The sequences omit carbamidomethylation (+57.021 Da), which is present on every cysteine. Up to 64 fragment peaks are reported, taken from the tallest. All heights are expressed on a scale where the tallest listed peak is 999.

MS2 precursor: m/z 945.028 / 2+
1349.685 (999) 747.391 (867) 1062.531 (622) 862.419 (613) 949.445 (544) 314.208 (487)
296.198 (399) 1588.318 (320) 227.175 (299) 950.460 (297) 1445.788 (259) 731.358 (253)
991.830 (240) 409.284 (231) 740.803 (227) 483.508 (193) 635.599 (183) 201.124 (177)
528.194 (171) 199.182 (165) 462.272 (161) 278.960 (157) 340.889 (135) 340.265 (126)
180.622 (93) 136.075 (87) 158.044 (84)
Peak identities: 747.391 (y7), 862.419 (y8 +N(deam)), 949.445 (y9 +S), 1062.531 (y10 +L), 1349.685 (y13 +SSI), 227.175 (b2 +IL), 314.208 (b3 +S), 296.198 (b3-H2O), 409.284 (b4-H2O), 199.182 (a2), 201.124 (internal-LS)
Proposed sequence: ILSLISSILSN(deam)GLDDSLK 90%
Mods: deamidation on N11
Matched intensity: 64%
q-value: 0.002
Source protein: Hsp70 nucleotide exchange factor FES1 (FES1, Q59NN8)
Residues: 189-206
Taxon: Candida albicans
Neutral mass: 1888.041 Da
Residues the ladder does not order: S6-I8, G12-K18

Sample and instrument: In terms of species, the sample is from Candida albicans. Sample conditions: strain: T0; genotype: wild type; material: cells; medium: YPD; time: exponential phase (OD 1.0-1.5). Digestion: trypsin. Mass spectrometer: Q Exactive.